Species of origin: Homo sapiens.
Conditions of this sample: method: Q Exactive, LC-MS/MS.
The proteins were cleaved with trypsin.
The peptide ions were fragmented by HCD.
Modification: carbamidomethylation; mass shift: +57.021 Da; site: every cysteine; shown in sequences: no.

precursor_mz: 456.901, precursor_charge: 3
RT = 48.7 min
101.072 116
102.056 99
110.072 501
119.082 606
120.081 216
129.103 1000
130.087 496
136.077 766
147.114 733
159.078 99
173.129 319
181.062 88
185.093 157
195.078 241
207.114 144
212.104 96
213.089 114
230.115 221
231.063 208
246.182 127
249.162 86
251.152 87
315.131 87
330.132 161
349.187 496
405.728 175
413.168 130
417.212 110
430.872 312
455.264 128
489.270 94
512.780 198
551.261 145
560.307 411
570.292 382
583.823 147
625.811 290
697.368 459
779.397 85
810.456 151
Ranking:
1. TQN[+0.9840]DVLHAENVK 99%
Modified residues: deamidation on N3 | Chemical formula: C57H93N17O22
Peak identities:
147.114 y(1)
246.182 y(2)
489.270 y(4)
560.307 y(5)
697.368 y(6)
349.187 y(6)++
810.456 y(7)
405.728 y(7)++
455.264 y(8)++
512.780 y(9)++
570.292 y(10)++
230.115 b(2)
129.103 y(1)-H2O
130.087 y(1)-NH3
625.811 y(11)-NH3++
212.104 b(2)-H2O
213.089 b(2)-NH3
231.063 int(N[+0.9840]D)
251.152 int(LH)
315.131 int(AEN)
330.132 int(N[+0.9840]DV)
101.072 imm. Q
102.056 imm. E
110.072 imm. H